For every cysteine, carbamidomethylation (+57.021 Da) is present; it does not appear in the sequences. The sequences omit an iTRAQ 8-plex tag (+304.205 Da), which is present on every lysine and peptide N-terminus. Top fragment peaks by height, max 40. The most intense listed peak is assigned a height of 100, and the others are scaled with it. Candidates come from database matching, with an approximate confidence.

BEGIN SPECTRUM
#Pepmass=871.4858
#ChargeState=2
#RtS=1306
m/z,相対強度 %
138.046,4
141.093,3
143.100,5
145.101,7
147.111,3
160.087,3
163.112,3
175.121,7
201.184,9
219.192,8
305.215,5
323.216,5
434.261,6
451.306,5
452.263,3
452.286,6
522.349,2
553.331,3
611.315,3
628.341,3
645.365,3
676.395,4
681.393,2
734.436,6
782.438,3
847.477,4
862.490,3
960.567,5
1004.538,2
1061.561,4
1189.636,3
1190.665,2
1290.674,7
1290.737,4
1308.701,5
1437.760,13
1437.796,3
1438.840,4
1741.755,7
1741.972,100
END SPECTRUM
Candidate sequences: {"FTQTLTTGQATLR": 0.99}
Chemical formula: C69[13C]7H128N21[15N]O24
Calculated mass: 1740.9677 Da
Bonds covered: 7 of 12
Residues the ladder does not order: G8-L12
Interpreted peaks: 175.121 [y1], 305.215 [cleaved tag], 452.286 [b1], 553.331 [b2], 628.341 [y6-NH3], 645.365 [y6], 681.393 [b3], 782.438 [b4], 847.477 [y8], 862.490 [precursor-H2O 2+], 960.567 [y9], 1189.636 [y11], 1437.760 [b11-NH3]

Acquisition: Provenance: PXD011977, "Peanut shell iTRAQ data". Derived from Arachis hypogaea. Conditions of this sample: run type: fraction series; material: shell; extract: high-pH reversed-phase peptide fraction; itraq channels: mixed treatment conditions. Digestion: trypsin. Data acquired on TripleTOF 5600.